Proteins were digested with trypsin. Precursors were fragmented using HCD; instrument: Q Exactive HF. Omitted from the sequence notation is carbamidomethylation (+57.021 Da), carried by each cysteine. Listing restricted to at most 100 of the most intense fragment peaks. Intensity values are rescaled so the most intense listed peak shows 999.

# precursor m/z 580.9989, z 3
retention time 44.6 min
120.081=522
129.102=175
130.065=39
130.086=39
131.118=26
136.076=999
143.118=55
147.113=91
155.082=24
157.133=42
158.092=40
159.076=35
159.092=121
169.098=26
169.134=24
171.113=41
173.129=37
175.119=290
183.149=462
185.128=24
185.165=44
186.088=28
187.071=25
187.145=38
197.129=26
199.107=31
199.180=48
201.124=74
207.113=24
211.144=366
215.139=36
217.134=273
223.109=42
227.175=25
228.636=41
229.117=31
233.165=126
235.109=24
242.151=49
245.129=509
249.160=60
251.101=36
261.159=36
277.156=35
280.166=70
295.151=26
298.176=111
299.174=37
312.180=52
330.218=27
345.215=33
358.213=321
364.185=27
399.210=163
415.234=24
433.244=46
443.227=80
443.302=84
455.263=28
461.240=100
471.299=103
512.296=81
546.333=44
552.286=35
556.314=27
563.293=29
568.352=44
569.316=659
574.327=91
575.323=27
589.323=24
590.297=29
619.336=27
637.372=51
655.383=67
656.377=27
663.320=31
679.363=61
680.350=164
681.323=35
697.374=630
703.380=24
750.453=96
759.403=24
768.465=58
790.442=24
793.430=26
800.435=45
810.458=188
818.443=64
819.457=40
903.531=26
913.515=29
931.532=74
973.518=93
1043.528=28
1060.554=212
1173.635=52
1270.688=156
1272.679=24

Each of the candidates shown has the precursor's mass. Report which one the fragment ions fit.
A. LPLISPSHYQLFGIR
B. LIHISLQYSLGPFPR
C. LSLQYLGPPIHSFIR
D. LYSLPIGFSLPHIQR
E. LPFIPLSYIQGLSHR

It's E: LPFIPLSYIQGLSHR. Totals of matched b and y ions: 2 for A, 3 for B, 3 for C, 4 for D and 17 for E.

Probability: 99%
Marked peaks: 136.076: Imm-Y | 569.316: y(5) | 697.374: y(6) | 120.081: Imm-F | 245.129: internal-PF | 183.149: a(2) | 211.144: b(2) | 358.213: b(3) | 175.119: y(1) | 217.134: internal-PF-CO | 1060.554: y(9) | 810.458: y(7) | 680.350: y(6)-NH3 | 399.210: y(3) | 1270.688: y(11) | 233.165: internal-FI-CO | 298.176: internal-PLS | 471.299: b(4) | 461.240: internal-PLSY | 750.453: b(7)-H2O | 973.518: y(8) | 574.327: internal-PLSYI | 443.302: a(4) | 512.296: y(4) | 931.532: b(8) | 201.124: internal-LS | 280.166: internal-PLS-H2O | 655.383: internal-PFIPLS | 679.363: y(6)-H2O | 249.160: internal-YI-CO | 768.465: b(7) | 143.118: internal-GL-CO | 312.180: y(2) | 1173.635: y(10) | 242.151: internal-IQ | 568.352: b(5) | 223.109: internal-SY-CO | 171.113: internal-GL | 158.092: y(1)-NH3 | 299.174: internal-IQG | 173.129: internal-LS-CO | 261.159: internal-FI | 251.101: internal-SY | 277.156: internal-YI | 552.286: y(5)-NH3 | 913.515: b(8)-H2O | 186.088: internal-QG | 455.263: internal-PFIP | 1043.528: y(9)-NH3 | 330.218: a(3) | 575.323: parent-NH3+++ | 364.185: internal-LSY | 903.531: a(8) | 295.151: y(2)-NH3 | 793.430: y(7)-NH3